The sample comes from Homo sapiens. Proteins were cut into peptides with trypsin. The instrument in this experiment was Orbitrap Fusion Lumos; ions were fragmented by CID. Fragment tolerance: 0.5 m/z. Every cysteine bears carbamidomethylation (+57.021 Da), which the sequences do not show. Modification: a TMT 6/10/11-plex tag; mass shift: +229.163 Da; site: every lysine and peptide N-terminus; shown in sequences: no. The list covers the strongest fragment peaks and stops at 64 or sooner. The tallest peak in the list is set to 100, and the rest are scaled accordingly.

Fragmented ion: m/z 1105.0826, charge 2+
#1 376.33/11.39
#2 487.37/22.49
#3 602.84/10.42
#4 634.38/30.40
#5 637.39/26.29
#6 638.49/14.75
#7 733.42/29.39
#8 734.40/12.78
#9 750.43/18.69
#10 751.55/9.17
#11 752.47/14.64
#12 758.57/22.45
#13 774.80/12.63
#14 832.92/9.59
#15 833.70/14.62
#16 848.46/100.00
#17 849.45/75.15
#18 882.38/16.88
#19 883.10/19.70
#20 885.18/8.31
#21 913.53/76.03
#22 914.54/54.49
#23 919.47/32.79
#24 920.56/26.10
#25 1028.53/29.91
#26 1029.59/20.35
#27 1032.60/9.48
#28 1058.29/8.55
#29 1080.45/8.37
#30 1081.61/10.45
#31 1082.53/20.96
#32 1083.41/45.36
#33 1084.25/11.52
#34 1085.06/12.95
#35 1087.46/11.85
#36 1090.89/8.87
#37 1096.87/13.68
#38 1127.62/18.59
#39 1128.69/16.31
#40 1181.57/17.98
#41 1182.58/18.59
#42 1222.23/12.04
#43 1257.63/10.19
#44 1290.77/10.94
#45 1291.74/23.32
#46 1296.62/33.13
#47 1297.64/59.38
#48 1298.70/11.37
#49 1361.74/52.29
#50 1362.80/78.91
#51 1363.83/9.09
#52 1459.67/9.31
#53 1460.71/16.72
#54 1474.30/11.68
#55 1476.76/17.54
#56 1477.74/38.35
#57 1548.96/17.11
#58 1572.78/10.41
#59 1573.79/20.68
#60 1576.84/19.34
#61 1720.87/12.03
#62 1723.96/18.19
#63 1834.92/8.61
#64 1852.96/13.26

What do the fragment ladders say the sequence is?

Precursor m/z = 1105.0826, charge = 2+, neutral mass = 2208.151 Da.

For the y series, read from the C-terminus and start from water plus a proton (19.018):
y1 376.33: +357.31 = K(+229.16)
y3 637.39: +261.06 = a gap (could be C(+57.02) + T, or F + N, or M(+15.99) + N, in either order)
y4 750.43: +113.04 = L/I
y5 913.53: +163.10 = Y
y6 1028.53: +115.00 = D
y7 1127.62: +99.09 = V
y8 1290.77: +163.15 = Y
y9 1361.74: +70.97 = A
y10 1476.76: +115.02 = D
Interval from the last y ion to the full peptide (MH+): 732.40 = a gap (residues unknown)

From the N-terminus, the b series, with one proton (1.007) as its origin:
b2 487.37: +486.36 = a gap (could be A + W, or C(+57.02) + P, or E + Q, or R + T, after taking off the terminal +229.16, in either order)
b3 634.38: +147.01 = F
b4 733.42: +99.04 = V
b5 848.46: +115.04 = D
b6 919.47: +71.01 = A
b7 1082.53: +163.06 = Y
b8 1181.57: +99.04 = V
b9 1296.62: +115.05 = D
b10 1459.67: +163.05 = Y
b11 1572.78: +113.11 = L/I
Final b -> MH+ less water: 618.37 = a gap (residues unknown)

Putting the steps together: <486.36>FVDAYVDYL<261.06>K. This is not a full sequence. L is written for L/I.

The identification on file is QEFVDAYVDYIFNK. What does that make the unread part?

486.36 Da is [+229.1629]-QE, whose residues add up to 486.264.
261.06 Da is FN, whose residues add up to 261.111.
The whole peptide comes to 2208.151 Da, against 2208.151 measured.

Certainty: 0.99
Labelled peaks:
376.33 y1
487.37 b2
634.38 b3
637.39 y3
733.42 b4
734.40 b4+i
750.43 y4
751.55 y4+i
848.46 b5
913.53 y5
914.54 y5+i
919.47 b6
1028.53 y6
1029.59 y6+i
1082.53 b7
1127.62 y7
1128.69 y7+i
1181.57 b8
1290.77 y8
1296.62 b9
1361.74 y9
1459.67 b10
1476.76 y10
1572.78 b11
1834.92 y13-NH3